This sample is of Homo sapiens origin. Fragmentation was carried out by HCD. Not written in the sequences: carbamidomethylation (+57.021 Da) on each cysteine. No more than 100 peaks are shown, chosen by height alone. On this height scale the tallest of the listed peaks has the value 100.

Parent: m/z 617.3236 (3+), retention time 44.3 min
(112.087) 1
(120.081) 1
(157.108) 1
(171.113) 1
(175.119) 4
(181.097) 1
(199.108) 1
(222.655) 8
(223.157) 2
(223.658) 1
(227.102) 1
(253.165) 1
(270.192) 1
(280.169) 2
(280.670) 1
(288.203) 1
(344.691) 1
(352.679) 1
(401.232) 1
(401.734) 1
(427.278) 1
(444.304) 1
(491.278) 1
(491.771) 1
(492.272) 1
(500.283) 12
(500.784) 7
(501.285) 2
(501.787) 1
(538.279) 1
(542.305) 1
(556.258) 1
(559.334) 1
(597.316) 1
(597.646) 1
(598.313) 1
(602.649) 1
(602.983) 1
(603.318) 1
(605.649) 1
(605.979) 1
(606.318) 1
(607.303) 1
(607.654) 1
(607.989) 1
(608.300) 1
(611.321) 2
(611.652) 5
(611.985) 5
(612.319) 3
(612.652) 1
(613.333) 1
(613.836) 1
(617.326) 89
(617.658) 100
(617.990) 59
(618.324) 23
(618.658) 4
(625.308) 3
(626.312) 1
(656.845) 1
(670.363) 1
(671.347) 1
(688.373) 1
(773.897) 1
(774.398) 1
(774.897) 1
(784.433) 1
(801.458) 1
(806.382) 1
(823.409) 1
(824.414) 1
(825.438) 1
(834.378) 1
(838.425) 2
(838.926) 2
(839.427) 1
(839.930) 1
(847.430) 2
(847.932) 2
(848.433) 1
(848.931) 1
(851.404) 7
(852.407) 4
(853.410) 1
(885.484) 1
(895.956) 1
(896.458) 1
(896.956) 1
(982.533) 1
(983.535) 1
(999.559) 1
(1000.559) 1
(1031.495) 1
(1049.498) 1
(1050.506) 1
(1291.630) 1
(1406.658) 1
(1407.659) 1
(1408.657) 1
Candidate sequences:
  RFSFSPEPTLEDIRR	0.99
Modified residues: none | Theoretical neutral mass: 1848.9482 Da | Error: +0.4 ppm | Intensity explained: 97% | Organism: Homo sapiens | Residues the ladder does not order: S3-F4, P6-E7, P8-T9, I13-R14
Assigned peaks: {"112.09": "imm(R-NH3)", "120.08": "imm(F)", "157.11": "y1-H2O", "171.11": "internal-PT-CO", "175.12": "y1", "181.10": "internal-PT-H2O", "199.11": "internal-PT", "222.66": "y3 2+", "223.16": "y3 2+ 13C", "223.66": "y3 2+ 13C2", "227.10": "internal-PE", "270.19": "internal-IR", "280.17": "y4 2+", "280.67": "y4 2+ 13C", "344.69": "y5 2+", "352.68": "b6-H2O 2+", "401.23": "y6 2+", "401.73": "y6 2+ 13C", "427.28": "y3-NH3", "444.30": "y3", "491.28": "y8-H2O 2+", "491.77": "y8-NH3 2+", "492.27": "y8-NH3 2+ 13C", "500.28": "y8 2+", "500.78": "y8 2+ 13C", "501.29": "y8 2+ 13C2", "501.79": "y8 2+ 13C3", "538.28": "b4", "542.31": "y4-NH3", "556.26": "internal-PTLED", "559.33": "y4", "597.32": "a5", "607.30": "b5-H2O", "608.30": "b5-H2O 13C", "611.32": "precursor-H2O 3+", "611.65": "precursor-NH3 3+", "611.99": "precursor-NH3 3+ 13C", "612.32": "precursor-NH3 3+ 13C2", "612.65": "precursor-NH3 3+ 13C3", "613.33": "y10 2+", "613.84": "y10 2+ 13C", "617.33": "precursor 3+", "617.66": "precursor 3+ 13C", "617.99": "precursor 3+ 13C2", "618.32": "precursor 3+ 13C3", "625.31": "b5", "626.31": "b5 13C", "656.85": "y11 2+", "670.36": "y5-H2O", "671.35": "y5-NH3", "688.37": "y5", "773.90": "y13 2+", "774.40": "y13 2+ 13C", "774.90": "y13 2+ 13C2", "784.43": "y6-NH3", "801.46": "y6", "823.41": "a7", "824.41": "a7 13C", "834.38": "b7-NH3", "838.43": "b14 2+", "838.93": "b14 2+ 13C", "839.43": "b14 2+ 13C2", "839.93": "b14 2+ 13C3", "847.43": "y14 2+", "847.93": "y14 2+ 13C", "848.43": "y14 2+ 13C2", "848.93": "y14 2+ 13C3", "851.40": "b7", "852.41": "b7 13C", "853.41": "b7 13C2", "885.48": "y7-NH3", "982.53": "y8-NH3", "983.54": "y8-NH3 13C", "999.56": "y8", "1000.56": "y8 13C", "1031.50": "b9-H2O", "1049.50": "b9", "1050.51": "b9 13C", "1291.63": "b11", "1406.66": "b12", "1407.66": "b12 13C", "1408.66": "b12 13C2"}